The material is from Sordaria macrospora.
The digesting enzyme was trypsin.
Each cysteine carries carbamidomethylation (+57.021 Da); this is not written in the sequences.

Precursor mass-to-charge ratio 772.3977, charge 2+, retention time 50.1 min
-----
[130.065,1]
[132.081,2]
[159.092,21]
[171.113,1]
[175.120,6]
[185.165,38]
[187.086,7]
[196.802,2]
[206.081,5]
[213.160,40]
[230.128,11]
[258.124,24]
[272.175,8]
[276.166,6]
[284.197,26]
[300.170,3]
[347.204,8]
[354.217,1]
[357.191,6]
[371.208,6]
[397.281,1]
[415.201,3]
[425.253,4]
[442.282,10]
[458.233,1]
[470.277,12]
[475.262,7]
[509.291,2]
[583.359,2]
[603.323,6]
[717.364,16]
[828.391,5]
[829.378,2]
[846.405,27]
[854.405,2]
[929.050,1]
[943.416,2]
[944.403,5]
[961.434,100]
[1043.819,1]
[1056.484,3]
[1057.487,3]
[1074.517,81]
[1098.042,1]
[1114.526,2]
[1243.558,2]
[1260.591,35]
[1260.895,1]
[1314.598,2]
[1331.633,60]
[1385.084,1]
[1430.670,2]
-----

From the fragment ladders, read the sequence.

For the precursor at m/z 772.3977 in charge state 2+, the neutral mass is 1542.781 Da.

y-ion series, C-terminus onward, starting at 19.018 (water plus a proton):
y1 175.120: +156.102 = R
y2 276.166: +101.046 = T
y3 347.204: +71.038 = A
y4 475.262: +128.058 = Q
y5 603.323: +128.061 = Q
y6 717.364: +114.041 = N
y7 846.405: +129.041 = E
y8 961.434: +115.029 = D
y9 1074.517: +113.083 = L/I
y10 1260.591: +186.074 = W
y11 1331.633: +71.042 = A
Gap between the last y ion and the whole peptide (MH+): 212.16 = tentatively L/I + V, order unknown

We read the b series from the N-terminus, starting from a proton (1.007):
b2 213.160: +212.153 = tentatively L/I + V, order unknown
b3 284.197: +71.037 = A
b4 470.277: +186.080 = W
b5 583.359: +113.082 = L/I

Putting the steps together: [212.153]AWLDENQQATR. This is not a full sequence. L stands for leucine or isoleucine, which have the same mass.

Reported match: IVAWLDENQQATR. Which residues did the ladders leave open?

212.153: IV, 212.152 by calculation
Its calculated mass is 1542.779 Da, and the precursor gives 1542.781.

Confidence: 0.99
Fragment annotation:
* 961.434 = y8
* 1074.517 = y9
* 1331.633 = y11
* 213.160 = b2
* 185.165 = a2
* 1260.591 = y10
* 846.405 = y7
* 284.197 = b3
* 258.124 = internal-AW
* 159.092 = imm(W)
* 717.364 = y6
* 470.277 = b4
* 230.128 = internal-AW-CO
* 442.282 = a4
* 272.175 = internal-WL-CO
* 347.204 = y3
* 475.262 = y4
* 371.208 = internal-AWL
* 175.120 = y1
* 276.166 = y2
* 357.191 = internal-VAW
* 603.323 = y5
* 828.391 = y7-H2O
* 944.403 = y8-NH3
* 300.170 = internal-WL
* 1057.487 = y9-NH3
* 1243.558 = y10-NH3
* 943.416 = y8-H2O
* 583.359 = b5
* 829.378 = y7-NH3
* 1314.598 = y11-NH3
* 171.113 = internal-VA
* 458.233 = y4-NH3